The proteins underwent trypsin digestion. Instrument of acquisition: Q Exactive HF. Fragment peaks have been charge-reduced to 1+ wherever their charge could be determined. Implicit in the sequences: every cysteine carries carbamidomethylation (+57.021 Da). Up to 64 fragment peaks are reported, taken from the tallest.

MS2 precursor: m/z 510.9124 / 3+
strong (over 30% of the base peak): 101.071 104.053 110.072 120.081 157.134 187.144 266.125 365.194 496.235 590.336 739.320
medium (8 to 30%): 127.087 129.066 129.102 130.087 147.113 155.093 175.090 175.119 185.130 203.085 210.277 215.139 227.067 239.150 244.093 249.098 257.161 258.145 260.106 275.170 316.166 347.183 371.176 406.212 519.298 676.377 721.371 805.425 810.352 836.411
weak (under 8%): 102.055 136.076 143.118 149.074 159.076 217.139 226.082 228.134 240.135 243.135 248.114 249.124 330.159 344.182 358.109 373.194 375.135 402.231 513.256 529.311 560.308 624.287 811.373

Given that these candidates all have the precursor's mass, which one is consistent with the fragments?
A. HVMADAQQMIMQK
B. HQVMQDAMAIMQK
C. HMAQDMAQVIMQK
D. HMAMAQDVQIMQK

Pick B, HQVMQDAMAIMQK. b and y ions matched in the spectrum: 4 for A, 12 for B, 4 for C and 4 for D.

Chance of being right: 99%
Peaks accounted for: Imm-Q (101.071), Imm-M (104.053), Imm-H (110.072), y_1-H2O (129.102), y_1-NH3 (130.087), y_1 (147.113), internal AI-CO (157.134), internal AM-CO (175.090), internal AI (185.130), internal AM (203.085), internal QV (228.134), internal QD (244.093), b_2-H2O (248.114), b_2-NH3 (249.098), y_2-H2O (257.161), y_2-NH3 (258.145), internal MQ (260.106), b_2 (266.125), y_2 (275.170), internal MAI (316.166), b_3-H2O (347.183), b_3 (365.194), internal IMQ (373.194), internal MQD (375.135), y_3 (406.212), b_4 (496.235), y_4 (519.298), y_5 (590.336), b_5 (624.287), y_6 (721.371), b_6 (739.320), b_7 (810.352)